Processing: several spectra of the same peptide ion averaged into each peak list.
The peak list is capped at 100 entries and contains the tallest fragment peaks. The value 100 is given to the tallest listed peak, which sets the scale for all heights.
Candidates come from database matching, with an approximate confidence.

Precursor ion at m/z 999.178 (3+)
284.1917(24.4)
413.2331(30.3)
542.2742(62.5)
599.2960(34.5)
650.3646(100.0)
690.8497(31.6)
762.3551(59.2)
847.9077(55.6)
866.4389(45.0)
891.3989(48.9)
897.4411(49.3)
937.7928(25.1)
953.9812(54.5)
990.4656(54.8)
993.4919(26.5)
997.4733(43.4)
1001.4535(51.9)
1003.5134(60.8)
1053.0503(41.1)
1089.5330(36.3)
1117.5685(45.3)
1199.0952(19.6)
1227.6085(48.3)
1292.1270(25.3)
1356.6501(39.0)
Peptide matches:
  ALVEEGYEVVLVNSNPATIMTDPGLAHR (highly likely, 90%)
Mods: none | Explained intensity: 92% | Bonds covered: 14 of 27
Fragment assignments: 284.1917 b3; 413.2331 b4; 542.2742 b5; 599.2960 b6; 650.3646 y6; 762.3551 b7; 847.9077 y16²⁺; 866.4389 y8; 891.3989 b8; 897.4411 y17²⁺; 937.7928 y26³⁺; 953.9812 y18²⁺; 990.4656 b9; 993.4919 parent-NH3³⁺; 997.4733 y9; 1003.5134 y19²⁺; 1053.0503 y20²⁺; 1089.5330 b10; 1117.5685 y21²⁺; 1199.0952 y22²⁺; 1227.6085 y23²⁺; 1292.1270 y24²⁺; 1356.6501 y25²⁺

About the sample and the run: This sample is of Zea mays origin. The fragments were produced by CID.